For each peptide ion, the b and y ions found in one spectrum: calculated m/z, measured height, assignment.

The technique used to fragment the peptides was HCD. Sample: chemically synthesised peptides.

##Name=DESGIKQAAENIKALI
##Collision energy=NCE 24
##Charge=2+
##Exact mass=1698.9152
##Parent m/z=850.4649
          Ion m/z RelativeIntensity        Annotation
          132.102               0.5                y1
          245.077               2.8                b2
          245.186               1.5                y2
          316.223               1.5                y3
          332.109               1.1                b3
          389.130               5.2                b4
          444.318              13.2                y4
          502.214               7.4                b5
          515.246               1.6             b10²⁺
          557.402               2.3                y5
          572.267               7.2             b11²⁺
          599.861               3.5             y11²⁺
          628.810               5.5             b12²⁺
          630.309               0.9                b6
          656.403               0.7             y12²⁺
          671.445               3.3                y6
          684.914               2.1             y13²⁺
          692.857               6.3             b13²⁺
          728.376              86.9             b14²⁺
          758.368               3.6                b7
          784.918             100.0             b15²⁺
          792.951              10.2             y15²⁺
          800.488               2.4                y7
          829.405               4.9                b8
          871.525               2.9                y8
          900.442               3.6                b9
          942.562               4.0                y9
         1029.485               5.7               b10
         1070.620               4.3               y10
         1143.528               6.2               b11
         1198.715               3.3               y11
         1256.612              12.5               b12
         1384.707               1.5               b13
END

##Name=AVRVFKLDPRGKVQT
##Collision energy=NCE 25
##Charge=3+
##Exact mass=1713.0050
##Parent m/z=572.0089
          Ion m/z RelativeIntensity        Annotation
          120.066               0.9                y1
          248.124               0.5                y2
          327.214               0.1                b3
          393.235             100.0              y7²⁺
          407.769               0.1              b7²⁺
          465.282               1.1              b8²⁺
          684.417               0.4             b12²⁺
          733.951               0.6             b13²⁺
          785.463               0.4                y7
          797.981               0.3             b14²⁺
          929.557              27.9                b8
END

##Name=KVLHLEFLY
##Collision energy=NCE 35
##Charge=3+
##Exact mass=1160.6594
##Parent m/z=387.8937
          Ion m/z RelativeIntensity        Annotation
          182.081             100.0                y1
          228.171               1.3                b2
          239.660               4.4              b4²⁺
          295.165               1.4                y2
          296.202              10.7              b5²⁺
          341.255               2.2                b3
          360.724              56.7              b6²⁺
          434.258              19.3              b7²⁺
          478.314              25.4                b4
          490.800               0.8              b8²⁺
          591.398               9.9                b5
          720.440              19.9                b6
          867.509              12.6                b7
          934.503               0.7                y7
END

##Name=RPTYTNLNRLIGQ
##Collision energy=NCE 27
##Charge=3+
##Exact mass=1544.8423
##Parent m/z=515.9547
          Ion m/z RelativeIntensity        Annotation
          147.076              15.6                y1
          204.098              31.4                y2
          254.161               2.7                b2
          310.164               2.5              b5²⁺
          317.182               3.4                y3
          355.209               2.5                b3
          367.185               2.5              b6²⁺
          407.251               1.5              y7²⁺
          423.727               3.3              b7²⁺
          518.272               8.8                b4
          558.799              16.2              b9²⁺
          586.367               4.6                y5
          615.341              28.8             b10²⁺
          619.320               6.0                b5
          671.883             100.0             b11²⁺
          700.394              83.5             b12²⁺
          700.410              83.5                y6
          733.363              28.6                b6
          813.494               6.9                y7
          846.447               1.9                b7
          927.537               2.7                y8
END

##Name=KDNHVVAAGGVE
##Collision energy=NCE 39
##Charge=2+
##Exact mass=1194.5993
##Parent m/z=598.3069
          Ion m/z RelativeIntensity        Annotation
          148.060             100.0                y1
          244.129               5.3                b2
          247.129              22.3                y2
          304.150               1.4                y3
          347.188              13.1              b6²⁺
          358.172               2.6                b3
          361.172               1.7                y4
          382.706              16.1              b7²⁺
          418.225               7.5              b8²⁺
          432.209               2.8                y5
          446.735              10.1              b9²⁺
          475.246              10.8             b10²⁺
          495.231              29.3                b4
          594.299              39.8                b5
          693.368              19.2                b6
          764.405              13.7                b7
          835.442               9.7                b8
          892.464               5.2                b9
          949.485              40.0               b10
         1048.553               3.1               b11
END

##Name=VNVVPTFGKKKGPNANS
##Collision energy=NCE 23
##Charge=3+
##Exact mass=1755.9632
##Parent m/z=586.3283
          Ion m/z RelativeIntensity        Annotation
          106.050               0.7                y1
          214.119              45.5                b2
          220.093               0.5                y2
          313.187              27.5                b3
          408.222               0.2              y8²⁺
          412.255               7.1                b4
          500.780               0.6             y10²⁺
          559.247               0.8                y6
          574.315               0.8             y11²⁺
          624.838               1.1             y12²⁺
          673.365             100.0             y13²⁺
          687.342               0.4                y7
          722.899              50.7             y14²⁺
          733.928               0.3             b14²⁺
          772.433              71.4             y15²⁺
          815.437               0.7                y8
          829.455              32.5             y16²⁺
         1000.553               0.4               y10
         1345.722               0.5               y13
END

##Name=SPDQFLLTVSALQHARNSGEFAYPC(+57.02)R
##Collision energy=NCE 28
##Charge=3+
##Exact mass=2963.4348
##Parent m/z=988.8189
          Ion m/z RelativeIntensity        Annotation
          175.119               2.6                y1
          185.092               5.5                b2
          300.119              11.5                b3
          428.178              26.1                b4
          432.202               4.3                y3
          575.246              24.9                b5
          678.809               3.5             y11²⁺
          688.330              22.0                b6
          782.857               8.0             y13²⁺
          801.414              13.3                b7
          813.371               4.1                y6
          902.462               4.0                b8
          903.429               9.6             y15²⁺
          938.947              16.3             y16²⁺
          982.463              63.4             y17²⁺
          999.435               1.7                y8
         1001.530               1.8                b9
         1031.997              41.6             y18²⁺
         1082.521             100.0             y19²⁺
         1139.063              87.5             y20²⁺
         1195.605              68.0             y21²⁺
         1269.140              41.1             y22²⁺
         1333.169               8.2             y23²⁺
         1390.682               8.6             y24²⁺
END

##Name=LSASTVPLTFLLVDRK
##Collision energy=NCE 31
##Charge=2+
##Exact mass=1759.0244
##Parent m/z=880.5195
          Ion m/z RelativeIntensity        Annotation
          147.113               3.3                y1
          201.123               5.0                b2
          272.160               2.7                b3
          303.214               9.8                y2
          359.193               3.2                b4
          418.241               3.5                y3
          460.240               2.7                b5
          517.309               3.3                y4
          552.842               0.3              y9²⁺
          559.309               2.1                b6
          601.369               9.0             y10²⁺
          630.393               3.6                y5
          650.903               2.1             y11²⁺
          701.427               0.5             y12²⁺
          743.477               3.4                y6
          744.943               0.7             y13²⁺
          780.461               0.8             y14²⁺
          823.977               0.8             y15²⁺
          890.546               5.2                y7
          991.594               6.6                y8
         1104.678               2.8                y9
         1201.730             100.0               y10
         1300.799               7.9               y11
         1401.846               4.3               y12
         1488.878               3.0               y13
         1559.916               1.2               y14
         1646.948               0.5               y15
END

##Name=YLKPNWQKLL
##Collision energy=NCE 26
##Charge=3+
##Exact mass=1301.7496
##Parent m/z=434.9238
          Ion m/z RelativeIntensity        Annotation
          132.102              27.8                y1
          245.186              18.5                y2
          277.155              15.9                b2
          308.676               1.5              b5²⁺
          344.213               4.9              y5²⁺
          373.281              17.3                y3
          401.716               2.1              b6²⁺
          405.250               3.1                b3
          449.761              36.9              y7²⁺
          501.340              15.8                y4
          513.808             100.0              y8²⁺
          529.793               2.5              b8²⁺
          570.350              97.9              y9²⁺
          586.335               9.2              b9²⁺
          616.345              11.6                b5
          687.419              10.0                y5
          801.462               3.9                y6
          802.425               5.2                b6
          898.515              68.5                y7
          930.483               7.2                b7
END

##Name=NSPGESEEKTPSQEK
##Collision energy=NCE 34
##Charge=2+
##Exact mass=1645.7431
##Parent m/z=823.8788
          Ion m/z RelativeIntensity        Annotation
          147.113               9.0                y1
          202.082              10.7                b2
          276.155               8.3                y2
          299.135               3.4                b3
          404.214               3.3                y3
          485.199               2.5                b5
          491.246               5.7                y4
          581.783               3.8             y10²⁺
          588.299              58.4                y5
          646.304               2.5             y11²⁺
          674.815              10.9             y12²⁺
          689.346              25.4                y6
          723.341             100.0             y13²⁺
          766.857              10.8             y14²⁺
          817.441              12.0                y7
          946.484              11.7                y8
         1059.459               5.6               b10
         1075.527               7.7                y9
         1162.559              19.8               y10
         1291.601               5.3               y11
         1348.623              11.7               y12
         1445.675              13.3               y13
END

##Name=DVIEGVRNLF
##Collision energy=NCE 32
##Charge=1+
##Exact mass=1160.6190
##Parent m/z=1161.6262
          Ion m/z RelativeIntensity        Annotation
          166.086               1.9                y1
          215.103               9.8                b2
          328.187              10.6                b3
          457.229               7.1                b4
          514.251              20.0                b5
          549.314               5.4                y4
          613.319              10.6                b6
          648.383               3.1                y5
          705.404              79.3                y6
          769.420              23.4                b7
          834.447               4.2                y7
          883.463              15.3                b8
          947.531               3.4                y8
          996.547              17.0                b9
         1046.599             100.0                y9
END